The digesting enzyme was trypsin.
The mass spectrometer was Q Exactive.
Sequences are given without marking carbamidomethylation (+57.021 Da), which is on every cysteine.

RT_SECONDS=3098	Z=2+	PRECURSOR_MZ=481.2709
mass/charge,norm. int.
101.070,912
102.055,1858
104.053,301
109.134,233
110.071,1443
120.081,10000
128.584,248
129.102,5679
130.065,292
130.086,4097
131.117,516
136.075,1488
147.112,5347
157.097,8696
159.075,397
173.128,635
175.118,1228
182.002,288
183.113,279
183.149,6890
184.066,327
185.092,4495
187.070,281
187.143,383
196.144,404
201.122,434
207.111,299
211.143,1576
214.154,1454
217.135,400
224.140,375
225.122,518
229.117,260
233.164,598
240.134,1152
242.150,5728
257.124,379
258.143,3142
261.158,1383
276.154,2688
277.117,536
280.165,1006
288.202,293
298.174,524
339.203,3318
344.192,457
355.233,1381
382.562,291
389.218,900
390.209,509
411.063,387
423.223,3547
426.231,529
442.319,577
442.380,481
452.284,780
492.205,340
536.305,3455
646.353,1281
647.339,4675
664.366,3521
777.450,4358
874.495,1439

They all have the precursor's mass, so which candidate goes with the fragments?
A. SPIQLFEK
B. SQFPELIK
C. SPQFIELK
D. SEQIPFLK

Option: A; peptide: SPIQLFEK.

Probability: 0.99
Annotated peaks: 101.070 = immonium Q, 102.055 = immonium E, 120.081 = immonium F, 129.102 = y_1-H2O+, 130.086 = y_1-NH3+, 147.112 = y_1+, 157.097 = a_2+, 183.149 = PI-CO internal, 185.092 = b_2+, 211.143 = PI internal, 214.154 = IQ-CO internal, 233.164 = LF-CO internal, 242.150 = IQ internal, 258.143 = y_2-H2O+, 261.158 = LF internal, 276.154 = y_2+, 277.117 = FE internal, 280.165 = b_3-H2O+, 298.174 = b_3+, 339.203 = PIQ internal, 355.233 = IQL internal, 389.218 = QLF internal, 423.223 = y_3+, 426.231 = b_4+, 452.284 = PIQL internal, 536.305 = y_4+, 646.353 = y_5-H2O+, 647.339 = y_5-NH3+, 664.366 = y_5+, 777.450 = y_6+, 874.495 = y_7+